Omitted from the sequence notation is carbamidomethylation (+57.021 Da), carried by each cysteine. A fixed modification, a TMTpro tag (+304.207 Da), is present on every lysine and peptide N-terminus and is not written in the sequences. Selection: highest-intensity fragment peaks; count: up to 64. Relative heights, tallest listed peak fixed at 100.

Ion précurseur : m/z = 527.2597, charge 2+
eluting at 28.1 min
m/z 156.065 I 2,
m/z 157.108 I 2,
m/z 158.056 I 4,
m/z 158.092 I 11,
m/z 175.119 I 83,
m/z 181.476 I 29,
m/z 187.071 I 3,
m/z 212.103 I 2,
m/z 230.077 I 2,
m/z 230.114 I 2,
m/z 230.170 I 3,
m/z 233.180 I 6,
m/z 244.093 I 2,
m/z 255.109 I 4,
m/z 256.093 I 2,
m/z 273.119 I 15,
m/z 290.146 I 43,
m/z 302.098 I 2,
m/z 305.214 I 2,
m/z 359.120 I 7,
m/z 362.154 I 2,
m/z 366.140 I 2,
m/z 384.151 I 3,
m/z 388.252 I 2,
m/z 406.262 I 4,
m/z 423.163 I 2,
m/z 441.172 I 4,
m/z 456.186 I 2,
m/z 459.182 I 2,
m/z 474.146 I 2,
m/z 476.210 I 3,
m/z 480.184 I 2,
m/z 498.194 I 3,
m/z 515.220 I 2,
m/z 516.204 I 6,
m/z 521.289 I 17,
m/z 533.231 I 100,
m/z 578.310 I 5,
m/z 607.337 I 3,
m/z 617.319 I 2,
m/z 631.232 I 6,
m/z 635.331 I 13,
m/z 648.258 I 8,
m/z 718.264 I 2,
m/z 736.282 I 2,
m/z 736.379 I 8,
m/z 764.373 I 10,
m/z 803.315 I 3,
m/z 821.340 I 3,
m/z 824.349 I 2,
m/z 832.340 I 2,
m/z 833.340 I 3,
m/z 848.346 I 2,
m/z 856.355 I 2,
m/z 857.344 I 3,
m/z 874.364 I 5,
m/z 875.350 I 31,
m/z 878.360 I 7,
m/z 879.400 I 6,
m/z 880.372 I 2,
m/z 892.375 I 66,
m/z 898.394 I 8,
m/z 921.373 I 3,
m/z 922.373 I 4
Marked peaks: 175.119 = y1, 290.146 = y2, 476.210 = y4, 533.231 = y5, 648.258 = y6, 406.262 = b1, 521.289 = b2, 578.310 = b3, 635.331 = b4, 764.373 = b5, 879.400 = b6, 157.108 = y1-H2O, 158.092 = y1-NH3, 273.119 = y2-NH3, 459.182 = y4-NH3, 515.220 = y5-H2O, 516.204 = y5-NH3, 631.232 = y6-NH3, 617.319 = b4-H2O, 607.337 = a4, 736.379 = a5, 187.071 = int. GE, 230.077 = int. DGG, 244.093 = int. GGE, 302.098 = int. GED, 359.120 = int. DGGE, 305.214 = cleaved tag
Candidate peptides:
- TDGGEDR, 0.99
Molecular formula: C35[13C]7H69N11[15N]2O18 | Calculated mass: 1052.5059 Da | Cleavages seen: 6 of 6 | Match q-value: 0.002 | Observed mass: 1052.505 Da | Specificity: one end was not made by the enzyme | Residues the ladder does not order: none

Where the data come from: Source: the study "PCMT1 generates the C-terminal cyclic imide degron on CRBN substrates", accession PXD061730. The study covers Homo sapiens and Mus musculus. The study tests whether the enzyme PCMT1 forms the C-terminal cyclic imide degron recognised by cereblon (CRBN), and how PCMT1 and CRBN regulate substrates such as GLUL and PPA1. The deposited runs are high-pH fractions of one TMT-multiplexed proteome of hippocampus from wild-type and Crbn knockout mice, with 4 mice per genotype. The digestion used trypsin. Tandem mass spectra were obtained on Orbitrap Eclipse by means of HCD fragmentation.